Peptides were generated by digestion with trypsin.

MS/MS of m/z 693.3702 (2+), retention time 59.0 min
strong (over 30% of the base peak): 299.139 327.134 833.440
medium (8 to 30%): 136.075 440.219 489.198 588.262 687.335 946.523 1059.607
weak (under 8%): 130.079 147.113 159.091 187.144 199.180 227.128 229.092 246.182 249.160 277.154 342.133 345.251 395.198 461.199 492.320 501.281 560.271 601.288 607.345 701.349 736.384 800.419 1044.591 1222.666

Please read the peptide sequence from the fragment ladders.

Charge 2+ and m/z 693.3702 put the neutral mass of the precursor at 1384.726 Da.

Take water plus a proton (19.018) as the start and read the y series from the C-terminus:
y1 147.113: +128.095 = K
y2 246.182: +99.069 = V
y3 345.251: +99.069 = V
y4 492.320: +147.069 = F
y5 607.345: +115.025 = D
y6 736.384: +129.039 = E
y7 833.440: +97.056 = P
y8 946.523: +113.083 = L/I
y9 1059.607: +113.084 = L/I
y10 1222.666: +163.059 = Y
Subtracting the last y ion from MH+: 163.07 = Y

b ladder (N-terminus first), start = proton (1.007):
b2 327.134: +326.127 = maybe Y + Y
b3 440.219: +113.085 = L/I

The peptide YYLIPEDFVVK is the match, with a theoretical mass of 1384.728 Da. The masses do not tell L from I, so that choice is not read from the ladders.

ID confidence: 99%
Peaks accounted for: 136.08 [Y immonium], 147.11 [y1], 246.18 [y2], 249.16 [YL-CO internal], 277.15 [YL internal], 299.14 [a2], 327.13 [b2], 345.25 [y3], 440.22 [b3], 489.20 [PEDF internal], 492.32 [y4], 588.26 [PEDFV internal], 607.35 [y5], 687.34 [PEDFVV internal], 736.38 [y6], 833.44 [y7], 946.52 [y8], 1059.61 [y9], 1222.67 [y10]